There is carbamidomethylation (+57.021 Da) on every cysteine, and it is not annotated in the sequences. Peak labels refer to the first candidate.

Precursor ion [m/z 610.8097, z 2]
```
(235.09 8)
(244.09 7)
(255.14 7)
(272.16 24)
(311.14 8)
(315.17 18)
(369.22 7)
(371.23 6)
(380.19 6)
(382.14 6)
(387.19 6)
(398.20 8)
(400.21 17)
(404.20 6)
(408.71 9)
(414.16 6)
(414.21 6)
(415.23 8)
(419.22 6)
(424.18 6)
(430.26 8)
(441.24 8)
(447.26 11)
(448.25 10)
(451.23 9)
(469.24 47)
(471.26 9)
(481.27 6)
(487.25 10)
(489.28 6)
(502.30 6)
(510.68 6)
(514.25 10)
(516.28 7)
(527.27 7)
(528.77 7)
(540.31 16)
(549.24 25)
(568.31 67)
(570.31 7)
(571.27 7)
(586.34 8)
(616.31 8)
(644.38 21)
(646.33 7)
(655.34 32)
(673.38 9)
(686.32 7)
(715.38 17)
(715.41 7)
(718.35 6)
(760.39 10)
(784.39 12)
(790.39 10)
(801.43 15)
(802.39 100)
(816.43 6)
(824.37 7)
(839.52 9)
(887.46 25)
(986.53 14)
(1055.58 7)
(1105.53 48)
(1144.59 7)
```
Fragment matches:
| m/z | ion |
|---|---|
| 235.09 | y2 |
| 549.24 | y6 |
| 802.39 | y9 |
| 272.16 | b3 |
| 419.22 | b4 |
| 516.28 | b5 |
| 816.43 | b9 |
| 887.46 | b10 |
| 986.53 | b11 |
| 387.19 | y4-H2O |
| 784.39 | y9-H2O |
| 315.17 | int VSGA |
| 398.20 | int PGVSG |
| 415.23 | int LFPG |
| 469.24 | int PGVSGA |
Proposed peptides:
1. SALFPGVSGAVSE [almost certain]
Modifications: none; Theoretical neutral mass: 1219.6085 Da; Intensity explained: 37%; Backbone bonds with an ion: 7 of 12; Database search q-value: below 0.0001

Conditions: Origin (species): Caulobacter vibrioides NA1000. The sample: strain: NA1000; medium: PYE. Proteins were digested with trypsin. Measured on timsTOF Pro.